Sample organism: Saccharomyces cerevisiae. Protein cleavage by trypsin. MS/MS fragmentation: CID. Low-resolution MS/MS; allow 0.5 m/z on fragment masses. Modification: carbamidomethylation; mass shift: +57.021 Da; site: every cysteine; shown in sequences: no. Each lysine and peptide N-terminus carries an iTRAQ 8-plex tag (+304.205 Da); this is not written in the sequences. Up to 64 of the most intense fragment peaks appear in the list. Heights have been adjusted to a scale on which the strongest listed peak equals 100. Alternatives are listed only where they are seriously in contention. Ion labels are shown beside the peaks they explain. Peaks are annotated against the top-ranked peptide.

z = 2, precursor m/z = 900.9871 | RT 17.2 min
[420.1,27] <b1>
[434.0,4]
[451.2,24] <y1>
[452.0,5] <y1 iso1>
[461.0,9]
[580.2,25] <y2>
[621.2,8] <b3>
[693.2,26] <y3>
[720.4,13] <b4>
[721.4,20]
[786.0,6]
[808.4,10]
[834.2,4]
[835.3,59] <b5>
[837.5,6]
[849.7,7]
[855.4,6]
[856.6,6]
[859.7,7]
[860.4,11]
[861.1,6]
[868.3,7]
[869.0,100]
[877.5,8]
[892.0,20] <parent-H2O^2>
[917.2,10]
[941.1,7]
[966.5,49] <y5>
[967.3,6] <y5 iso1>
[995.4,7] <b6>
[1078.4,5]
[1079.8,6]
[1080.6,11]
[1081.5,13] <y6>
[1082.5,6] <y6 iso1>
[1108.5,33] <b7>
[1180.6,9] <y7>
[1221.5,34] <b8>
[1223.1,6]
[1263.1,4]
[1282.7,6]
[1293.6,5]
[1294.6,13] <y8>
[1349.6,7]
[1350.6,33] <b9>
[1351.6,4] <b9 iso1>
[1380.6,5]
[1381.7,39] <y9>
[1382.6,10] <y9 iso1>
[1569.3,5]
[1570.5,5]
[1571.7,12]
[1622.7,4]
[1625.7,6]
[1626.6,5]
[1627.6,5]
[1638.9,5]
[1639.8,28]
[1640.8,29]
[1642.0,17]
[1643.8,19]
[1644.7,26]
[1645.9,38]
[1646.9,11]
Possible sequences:
1. DSNVDCIIEK 99%
Modified residues: only the fixed ones
Formula: C62[13C]14H129N19[15N]2O26S
Calculated mass: 1799.9549 Da
Precursor error: +2.6 ppm
Cleavages seen: 9 of 9
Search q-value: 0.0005
Organism: Saccharomyces cerevisiae
Observed mass: 1799.960 Da